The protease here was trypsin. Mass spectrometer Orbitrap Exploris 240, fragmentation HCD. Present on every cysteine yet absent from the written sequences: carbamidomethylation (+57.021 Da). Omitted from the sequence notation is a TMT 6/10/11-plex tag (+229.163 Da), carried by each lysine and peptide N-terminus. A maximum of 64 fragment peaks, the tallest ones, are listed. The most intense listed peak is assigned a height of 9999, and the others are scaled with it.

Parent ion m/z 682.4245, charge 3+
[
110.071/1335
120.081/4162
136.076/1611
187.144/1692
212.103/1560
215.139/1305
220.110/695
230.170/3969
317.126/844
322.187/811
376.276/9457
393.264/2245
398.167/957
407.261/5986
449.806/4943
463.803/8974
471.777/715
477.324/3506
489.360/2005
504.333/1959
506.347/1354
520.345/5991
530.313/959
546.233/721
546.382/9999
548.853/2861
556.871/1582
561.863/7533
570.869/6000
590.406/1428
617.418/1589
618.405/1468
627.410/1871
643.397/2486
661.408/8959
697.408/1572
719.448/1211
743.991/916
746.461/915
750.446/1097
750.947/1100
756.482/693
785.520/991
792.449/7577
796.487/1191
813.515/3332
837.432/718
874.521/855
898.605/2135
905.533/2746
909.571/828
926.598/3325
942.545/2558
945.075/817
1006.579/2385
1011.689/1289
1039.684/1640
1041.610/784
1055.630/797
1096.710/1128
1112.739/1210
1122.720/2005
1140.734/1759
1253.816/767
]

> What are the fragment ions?
y1 = 376.28; y2 = 489.36; y3 = 546.38; y4 = 661.41; y5 = 792.45; y6 = 905.53; y7 = 1006.58; b5 = 813.52; b5++ = 407.26; b6 = 926.60; b6++ = 463.80; b7 = 1039.68; b7++ = 520.35; b8 = 1140.73; b8++ = 570.87; b9 = 1253.82; b9++ = 627.41; b11++ = 750.45; y4-H2O = 643.40; b5-NH3 = 796.49; b6-NH3 = 909.57; b8-H2O = 1122.72; b8-H2O++ = 561.86; b9-H2O++ = 618.41; a5 = 785.52; a6 = 898.61; a7 = 1011.69; a8 = 1112.74; internal LT-CO = 187.14; internal LT = 215.14; whole tag = 230.17; b11++ isotope = 750.95

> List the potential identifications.
RIVSQLLTLMDGLK
Certainty: 99%

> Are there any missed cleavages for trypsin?
1, after R1.

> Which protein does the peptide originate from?
Transitional endoplasmic reticulum ATPase (Vcp, Q01853), residues 323 to 336.

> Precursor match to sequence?
Theoretical m/z = 682.4234, thus error = +1.6 ppm.